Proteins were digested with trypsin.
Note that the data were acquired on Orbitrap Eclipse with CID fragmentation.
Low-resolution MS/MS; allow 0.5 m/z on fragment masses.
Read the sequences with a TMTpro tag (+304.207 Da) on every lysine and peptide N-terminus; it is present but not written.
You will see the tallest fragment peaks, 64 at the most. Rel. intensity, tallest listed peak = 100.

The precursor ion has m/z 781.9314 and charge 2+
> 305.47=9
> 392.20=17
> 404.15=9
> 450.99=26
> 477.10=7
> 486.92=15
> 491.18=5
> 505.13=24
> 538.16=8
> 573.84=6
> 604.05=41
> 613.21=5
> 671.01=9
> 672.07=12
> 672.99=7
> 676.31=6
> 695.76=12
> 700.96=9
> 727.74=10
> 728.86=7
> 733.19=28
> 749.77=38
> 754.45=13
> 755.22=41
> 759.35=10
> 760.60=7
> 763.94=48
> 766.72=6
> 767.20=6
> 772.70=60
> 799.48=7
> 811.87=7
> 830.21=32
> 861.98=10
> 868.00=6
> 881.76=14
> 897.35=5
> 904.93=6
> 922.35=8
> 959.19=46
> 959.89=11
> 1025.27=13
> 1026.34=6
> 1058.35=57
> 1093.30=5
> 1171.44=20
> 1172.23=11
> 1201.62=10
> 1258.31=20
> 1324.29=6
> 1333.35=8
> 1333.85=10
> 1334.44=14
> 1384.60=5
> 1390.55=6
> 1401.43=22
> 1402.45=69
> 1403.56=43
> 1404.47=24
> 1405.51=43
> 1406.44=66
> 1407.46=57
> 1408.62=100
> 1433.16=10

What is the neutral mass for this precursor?
1561.848 Da, where the mass equals 2 times (m/z − 1.00728).

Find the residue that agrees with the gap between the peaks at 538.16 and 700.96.
The gap is 162.80, which matches methionine (M) with dioxidation, residue mass 163.03.

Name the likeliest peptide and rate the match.
SIVEEM(diox)SK [fairly confident]

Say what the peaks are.
392.20 b(1); 450.99 y(1); 477.10 a(2); 505.13 b(2); 538.16 y(2); 604.05 b(3); 700.96 y(3); 733.19 b(4); 772.70 precursor-H2O++; 830.21 y(4); 959.19 y(5); 1025.27 b(6); 1026.34 b(6) 13C; 1058.35 y(6); 1171.44 y(7)

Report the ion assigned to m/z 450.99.
Peak m/z 450.99 -> y(1): the last residue (K), charge 1+.

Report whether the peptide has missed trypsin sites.
No.

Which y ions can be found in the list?
y1, y2, y3, y4, y5, y6 and y7.